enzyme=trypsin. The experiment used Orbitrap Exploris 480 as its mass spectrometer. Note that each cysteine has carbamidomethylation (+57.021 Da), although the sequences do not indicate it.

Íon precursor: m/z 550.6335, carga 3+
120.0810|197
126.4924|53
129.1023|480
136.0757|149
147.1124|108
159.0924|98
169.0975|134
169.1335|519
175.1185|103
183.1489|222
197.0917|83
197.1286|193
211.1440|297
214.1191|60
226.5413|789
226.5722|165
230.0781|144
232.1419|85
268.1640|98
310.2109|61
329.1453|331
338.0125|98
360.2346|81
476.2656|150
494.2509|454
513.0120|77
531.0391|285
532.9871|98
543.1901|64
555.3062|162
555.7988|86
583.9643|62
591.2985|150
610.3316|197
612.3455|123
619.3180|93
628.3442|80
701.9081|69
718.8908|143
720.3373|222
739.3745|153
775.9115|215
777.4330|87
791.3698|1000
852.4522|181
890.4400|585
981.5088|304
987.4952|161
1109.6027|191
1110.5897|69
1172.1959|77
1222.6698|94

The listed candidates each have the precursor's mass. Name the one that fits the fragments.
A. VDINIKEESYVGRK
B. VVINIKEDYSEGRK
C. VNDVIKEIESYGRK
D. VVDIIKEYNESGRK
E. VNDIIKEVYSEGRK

Option C: VNDVIKEIESYGRK.

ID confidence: confident, 99%
Assignments: y1-H2O = 129.1023, imm Y = 136.0757, y1 = 147.1124, b2-NH3 = 197.0917, b2 = 214.1191, b3 = 329.1453, y3 = 360.2346, y9++ = 555.3062, y5 = 610.3316, y12++ = 718.8908, y6 = 739.3745, y13++ = 775.9115, y7 = 852.4522, y8 = 981.5088, y9 = 1109.6027, y10 = 1222.6698
Probable second peptide in the scan: LPVAEDMLGR (2+), giving y1 = 175.1185, b2 = 211.1440, y2 = 232.1419, b3 = 310.2109, y4 = 476.2656, y6 = 720.3373, y7 = 791.3698, y8 = 890.4400, y9 = 987.4952